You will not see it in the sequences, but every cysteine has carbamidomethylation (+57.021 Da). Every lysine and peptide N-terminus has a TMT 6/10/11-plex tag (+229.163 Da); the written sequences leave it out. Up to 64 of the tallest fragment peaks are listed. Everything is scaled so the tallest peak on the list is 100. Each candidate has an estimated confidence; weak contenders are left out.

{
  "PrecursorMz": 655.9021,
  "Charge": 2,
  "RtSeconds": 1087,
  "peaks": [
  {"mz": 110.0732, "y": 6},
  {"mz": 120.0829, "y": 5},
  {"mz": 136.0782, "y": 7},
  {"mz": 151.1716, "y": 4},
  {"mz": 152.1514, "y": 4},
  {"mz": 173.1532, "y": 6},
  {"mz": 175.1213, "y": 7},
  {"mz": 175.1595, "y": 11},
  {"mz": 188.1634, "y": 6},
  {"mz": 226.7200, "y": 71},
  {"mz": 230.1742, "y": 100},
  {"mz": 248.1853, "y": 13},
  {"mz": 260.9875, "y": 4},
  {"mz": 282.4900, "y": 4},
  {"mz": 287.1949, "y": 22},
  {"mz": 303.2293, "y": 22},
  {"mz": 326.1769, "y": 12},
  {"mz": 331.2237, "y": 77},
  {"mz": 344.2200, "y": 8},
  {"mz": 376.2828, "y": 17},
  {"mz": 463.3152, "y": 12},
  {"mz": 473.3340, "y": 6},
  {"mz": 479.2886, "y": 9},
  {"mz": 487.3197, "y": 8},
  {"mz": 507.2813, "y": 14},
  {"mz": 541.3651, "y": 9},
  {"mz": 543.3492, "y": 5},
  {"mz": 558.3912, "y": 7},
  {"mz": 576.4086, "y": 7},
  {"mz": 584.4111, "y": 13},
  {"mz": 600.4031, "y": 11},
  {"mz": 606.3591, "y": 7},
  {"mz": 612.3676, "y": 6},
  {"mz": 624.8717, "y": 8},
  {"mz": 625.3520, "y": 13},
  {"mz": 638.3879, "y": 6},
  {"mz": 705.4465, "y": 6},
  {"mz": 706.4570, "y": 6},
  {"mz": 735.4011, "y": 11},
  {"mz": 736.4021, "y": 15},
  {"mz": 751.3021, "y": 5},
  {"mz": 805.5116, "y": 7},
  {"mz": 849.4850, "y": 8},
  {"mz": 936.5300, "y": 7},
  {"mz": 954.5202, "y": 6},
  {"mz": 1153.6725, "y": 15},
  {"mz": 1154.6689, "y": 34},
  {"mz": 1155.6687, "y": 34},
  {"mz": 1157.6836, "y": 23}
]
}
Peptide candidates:
  GGYVELSK (prob. 99%)
Theoretical neutral mass: 1309.7647 Da
Error: +19.0 ppm
Cleavages seen: 7 of 7
Measured neutral mass: 1309.790 Da
Order taken from the database: none
Fragment ions: intact tag (230.17); b1 (287.19); y1 (376.28); b3 (507.28); y2 (463.32); b5 (735.40); a3 (479.29); b2 (344.22); Y immonium (136.08); y3 (576.41); y3-18 (558.39); b4 (606.36); y4 (705.45)

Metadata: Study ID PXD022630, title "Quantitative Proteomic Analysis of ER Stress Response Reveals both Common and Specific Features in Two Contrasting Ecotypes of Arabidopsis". The sample was obtained from Arabidopsis thaliana. Conditions of this sample: material: whole seedlings. The digest was prepared with trypsin. Which instrument and fragmentation? Q Exactive and HCD.